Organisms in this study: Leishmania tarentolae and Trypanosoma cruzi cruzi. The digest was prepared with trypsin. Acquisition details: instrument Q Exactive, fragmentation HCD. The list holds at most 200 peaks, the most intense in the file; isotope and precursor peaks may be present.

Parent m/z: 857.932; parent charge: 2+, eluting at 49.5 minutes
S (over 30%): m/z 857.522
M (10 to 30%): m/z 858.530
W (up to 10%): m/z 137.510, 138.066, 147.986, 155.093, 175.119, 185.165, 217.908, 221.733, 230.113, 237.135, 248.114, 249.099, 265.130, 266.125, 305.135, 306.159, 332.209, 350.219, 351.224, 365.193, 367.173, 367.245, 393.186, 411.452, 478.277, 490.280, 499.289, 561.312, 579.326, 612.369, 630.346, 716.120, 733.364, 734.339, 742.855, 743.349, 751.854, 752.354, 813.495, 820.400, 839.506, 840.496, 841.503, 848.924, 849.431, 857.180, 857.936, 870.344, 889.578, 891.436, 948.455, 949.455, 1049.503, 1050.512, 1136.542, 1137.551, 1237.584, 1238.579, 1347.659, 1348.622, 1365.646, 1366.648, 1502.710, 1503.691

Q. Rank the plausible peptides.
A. IVHQTSTGASNEALMR 99%

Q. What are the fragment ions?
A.
m/z 1237.584: y12+
m/z 350.219: b3+
m/z 1365.646: y13+
m/z 266.125: HQ internal
m/z 1136.542: y11+
m/z 751.854: y14++
m/z 175.119: y1+
m/z 478.277: b4+
m/z 1238.579: y12+ isotope
m/z 948.455: y9+
m/z 1049.503: y10+
m/z 752.354: y14++ isotope
m/z 1366.648: y13+ isotope
m/z 579.326: b5+
m/z 1348.622: y13-NH3+
m/z 857.936: parent++
m/z 237.135: VH internal
m/z 332.209: b3-H2O+
m/z 820.400: y7+
m/z 1137.551: y11+ isotope
m/z 185.165: a2+
m/z 742.855: y14-H2O++
m/z 891.436: y8+
m/z 490.280: y4+
m/z 1502.710: y14+
m/z 351.224: b3+ isotope
m/z 849.431: parent-H2O++ isotope
m/z 230.113: QT internal
m/z 733.364: y6+
m/z 365.193: VHQ internal
m/z 561.312: b5-H2O+
m/z 949.455: y9+ isotope
m/z 306.159: y2+
m/z 848.924: parent-H2O++
m/z 367.173: HQT internal
m/z 1050.512: y10+ isotope

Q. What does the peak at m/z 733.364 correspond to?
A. Identity of m/z 733.364: y6+ - the last 6 residues (NEALMR), charge 1+.

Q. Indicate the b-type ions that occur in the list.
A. b3, b4 and b5.

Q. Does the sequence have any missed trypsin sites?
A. No missed cleavages.